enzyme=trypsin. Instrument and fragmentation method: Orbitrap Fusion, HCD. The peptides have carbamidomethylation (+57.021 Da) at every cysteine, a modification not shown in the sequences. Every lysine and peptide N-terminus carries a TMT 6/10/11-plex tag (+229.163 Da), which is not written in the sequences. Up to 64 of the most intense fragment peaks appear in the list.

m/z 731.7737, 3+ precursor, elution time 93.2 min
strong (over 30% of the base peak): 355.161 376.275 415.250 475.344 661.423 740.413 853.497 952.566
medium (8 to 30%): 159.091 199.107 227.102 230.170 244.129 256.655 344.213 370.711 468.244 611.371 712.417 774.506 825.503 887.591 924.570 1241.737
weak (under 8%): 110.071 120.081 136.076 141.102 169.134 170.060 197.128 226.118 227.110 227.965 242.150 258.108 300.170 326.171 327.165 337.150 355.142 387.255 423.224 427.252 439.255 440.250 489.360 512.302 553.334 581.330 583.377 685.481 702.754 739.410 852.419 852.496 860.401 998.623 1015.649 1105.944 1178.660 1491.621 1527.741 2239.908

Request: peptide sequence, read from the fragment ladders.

Since the precursor at m/z 731.7737 has charge 3+, its neutral mass is 2192.299 Da.

y ladder (C-terminus first), start = water + proton (19.018):
y1 376.275: +357.257 = K(+229.16)
y2 475.344: +99.069 = V
y3 661.423: +186.079 = W
y4 774.506: +113.083 = L/I
y5 887.591: +113.085 = L/I
y6 1015.649: +128.058 = Q
y8 1241.737: +226.088 = possibly E + P
The last y ion falls 951.57 short of MH+, which corresponds to a gap, not read here

b ladder from the N-terminus, baseline proton = 1.007:
b1 344.213: +343.206 = N with the terminal +229.16
b2 415.250: +71.037 = A
b3 512.302: +97.052 = P
b4 611.371: +99.069 = V
b5 740.413: +129.042 = E
b6 853.497: +113.084 = L/I
b7 952.566: +99.069 = V
b9 1178.660: +226.094 = possibly E + P

That gives NAPVELV[gap 226.094]QLLWVK; these steps do not settle the rest. L stands for leucine or isoleucine, which have the same mass.

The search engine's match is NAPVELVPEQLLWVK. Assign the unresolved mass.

PE weighs 226.095, for the gap of 226.094.
Calculated mass 2192.297 Da; observed 2192.299 Da.

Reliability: almost certain
Annotation: imm(W) 159.09, PV-CO internal 169.13, PV internal 197.13, PE-CO internal 199.11, PE internal 227.10, cleaved tag 230.17, QL internal 242.15, EQ internal 258.11, LW internal 300.17, PVE internal 326.17, PEQ-H2O internal 337.15, b1 344.21, PEQ internal 355.16, y1 376.28, a2 387.26, b2 415.25, PVEL internal 439.26, PEQL internal 468.24, y2 475.34, b3 512.30, PEQLL internal 581.33, a4 583.38, b4 611.37, y3 661.42, a5 712.42, b5 740.41, y4 774.51, a6 825.50, b6 853.50, y5 887.59, a7 924.57, b7 952.57, y6-NH3 998.62, y6 1015.65, b9 1178.66, y8 1241.74